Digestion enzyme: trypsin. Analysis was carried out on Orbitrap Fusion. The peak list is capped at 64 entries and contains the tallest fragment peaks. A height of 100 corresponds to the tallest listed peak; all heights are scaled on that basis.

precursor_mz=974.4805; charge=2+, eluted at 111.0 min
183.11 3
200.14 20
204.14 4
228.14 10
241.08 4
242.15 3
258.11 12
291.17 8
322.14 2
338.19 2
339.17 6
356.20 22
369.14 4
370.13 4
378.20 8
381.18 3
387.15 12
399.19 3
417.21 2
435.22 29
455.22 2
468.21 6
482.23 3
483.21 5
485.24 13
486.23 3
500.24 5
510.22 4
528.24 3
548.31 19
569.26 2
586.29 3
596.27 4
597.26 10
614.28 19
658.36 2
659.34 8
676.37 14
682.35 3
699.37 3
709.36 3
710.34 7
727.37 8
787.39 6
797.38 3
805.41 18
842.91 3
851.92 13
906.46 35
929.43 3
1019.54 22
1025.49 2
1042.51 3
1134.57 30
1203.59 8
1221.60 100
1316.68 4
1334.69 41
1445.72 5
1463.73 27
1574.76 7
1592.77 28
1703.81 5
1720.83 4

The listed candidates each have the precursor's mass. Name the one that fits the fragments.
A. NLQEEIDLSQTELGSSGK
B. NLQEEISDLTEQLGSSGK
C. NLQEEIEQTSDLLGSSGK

B, that is, NLQEEISDLTEQLGSSGK.

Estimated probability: 99%
Fragment annotation:
1221.60: y12+
1334.69: y13+
906.46: y9+
1134.57: y11+
435.22: y5+
1592.77: y15+
1463.73: y14+
356.20: b3+
1019.54: y10+
200.14: a2+
614.28: b5+
548.31: y6+
805.41: y8+
676.37: y7+
851.92: y16-H2O++
485.24: b4+
387.15: QEE internal
258.11: QE internal
228.14: b2+
597.26: b5-NH3+
727.37: b6+
291.17: y3+
378.20: y4+
659.34: y7-NH3+
1203.59: y12-H2O+
710.34: b6-NH3+
1574.76: y15-H2O+
339.17: b3-NH3+
787.39: y8-H2O+
468.21: b4-NH3+
1445.72: y14-H2O+
500.24: LQEE internal
1703.81: y16-NH3+
1720.83: y16+
204.14: y2+
596.27: b5-H2O+
1316.68: y13-H2O+
369.14: QEE-H2O internal
242.15: LQ internal
929.43: b8+
1042.51: b9+
797.38: b7-NH3+
699.37: a6+
709.36: b6-H2O+
586.29: a5+
658.36: y7-H2O+
338.19: b3-H2O+
1025.49: b9-NH3+
417.21: y5-H2O+